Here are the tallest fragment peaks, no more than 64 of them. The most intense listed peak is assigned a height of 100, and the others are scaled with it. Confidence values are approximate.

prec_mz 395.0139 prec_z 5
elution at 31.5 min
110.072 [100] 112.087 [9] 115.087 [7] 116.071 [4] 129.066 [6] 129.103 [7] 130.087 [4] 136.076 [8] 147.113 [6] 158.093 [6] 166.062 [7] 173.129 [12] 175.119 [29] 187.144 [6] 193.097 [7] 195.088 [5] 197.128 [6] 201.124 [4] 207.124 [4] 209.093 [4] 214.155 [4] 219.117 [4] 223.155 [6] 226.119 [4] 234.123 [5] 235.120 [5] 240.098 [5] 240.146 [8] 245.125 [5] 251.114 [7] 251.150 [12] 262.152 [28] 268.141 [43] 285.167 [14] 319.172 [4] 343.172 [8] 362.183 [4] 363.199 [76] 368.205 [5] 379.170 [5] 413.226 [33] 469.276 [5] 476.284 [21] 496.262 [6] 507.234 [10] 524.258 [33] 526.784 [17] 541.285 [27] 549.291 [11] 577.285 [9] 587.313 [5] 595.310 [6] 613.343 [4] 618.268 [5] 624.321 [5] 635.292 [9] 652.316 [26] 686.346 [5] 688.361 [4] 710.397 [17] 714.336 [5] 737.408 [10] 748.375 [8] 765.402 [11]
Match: QRQQQLHGERPHLTSR
Match probability: 99%
Elemental formula: C81H135N33O25 | Theoretical neutral mass: 1970.0307 Da | Mass error: +1.2 ppm | Intensity explained: 70% | Cleavages seen: 11 of 15 | Protein: Coiled-coil domain-containing protein 137 (CCDC137, Q6PK04) | Residues: 267-282 | Taxon: Homo sapiens | Residues whose order the peaks leave open: Q1-R2, Q5-L6, G8-R10
What each peak is:
175.119	y1
262.152	y2
363.199	y3
476.284	y4
613.343	y5
710.397	y6
526.784	y9 2+
595.310	y10 2+
285.167	b2
413.226	b3
541.285	b4
158.093	y1-NH3
245.125	y2-NH3
268.141	b2-NH3
524.258	b4-NH3
652.316	b5-NH3
765.402	b6-NH3
195.088	internal HG
207.124	internal PH-CO
223.155	internal LH-CO
235.120	internal PH
251.150	internal LH
343.172	internal GER
110.072	imm(H)
112.087	imm(R-NH3)

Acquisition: Sample origin: Homo sapiens. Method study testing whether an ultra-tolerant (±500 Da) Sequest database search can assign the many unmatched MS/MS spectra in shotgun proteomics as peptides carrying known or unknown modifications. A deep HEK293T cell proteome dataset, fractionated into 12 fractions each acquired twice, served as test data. Sample conditions: strain: HEK293T; material: cells; method: Q Exactive, data-dependent MS/MS. Enzyme: trypsin. Method used for fragmentation: HCD.